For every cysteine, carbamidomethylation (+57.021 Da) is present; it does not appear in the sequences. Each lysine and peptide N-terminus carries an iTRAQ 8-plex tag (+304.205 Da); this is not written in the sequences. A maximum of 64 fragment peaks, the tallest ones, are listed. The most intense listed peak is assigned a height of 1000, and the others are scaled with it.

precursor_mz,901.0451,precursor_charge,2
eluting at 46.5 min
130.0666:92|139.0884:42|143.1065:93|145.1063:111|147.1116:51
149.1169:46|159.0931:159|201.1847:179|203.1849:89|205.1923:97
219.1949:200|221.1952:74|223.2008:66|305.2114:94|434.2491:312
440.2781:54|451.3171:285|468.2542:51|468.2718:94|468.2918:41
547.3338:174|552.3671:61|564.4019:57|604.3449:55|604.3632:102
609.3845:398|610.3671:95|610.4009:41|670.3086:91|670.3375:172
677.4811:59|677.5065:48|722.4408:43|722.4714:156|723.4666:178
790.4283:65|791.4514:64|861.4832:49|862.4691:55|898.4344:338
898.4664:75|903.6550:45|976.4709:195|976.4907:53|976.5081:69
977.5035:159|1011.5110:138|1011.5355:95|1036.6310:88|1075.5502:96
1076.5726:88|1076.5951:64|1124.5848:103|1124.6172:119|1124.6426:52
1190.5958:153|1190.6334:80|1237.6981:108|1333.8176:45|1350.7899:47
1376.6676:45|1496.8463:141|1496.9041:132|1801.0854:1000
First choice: YSDIDIILLK - 99%
Mods: only the fixed ones | Theoretical neutral mass: 1800.0858 Da | Explained intensity: 34% | Bond coverage: 7 of 9 | Organism: Felis catus | Observed mass: 1800.076 Da
Labelled peaks:
305.2114,tag ion
440.2781,a1+
451.3171,y1+
468.2718,b1+
564.4019,y2+
670.3375,b3+
677.4811,y3+
898.4344,b5+
903.6550,y5+
1011.5355,b6+
1124.6172,b7+
1237.6981,b8+
1333.8176,y9+
1350.7899,b9+
1801.0854,p+

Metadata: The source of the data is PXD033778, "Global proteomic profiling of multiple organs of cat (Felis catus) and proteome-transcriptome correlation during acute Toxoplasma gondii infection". organism=Felis catus. Sample details: time: 7 days post-infection. The proteins underwent trypsin digestion. Instrument for these spectra: TripleTOF 5600.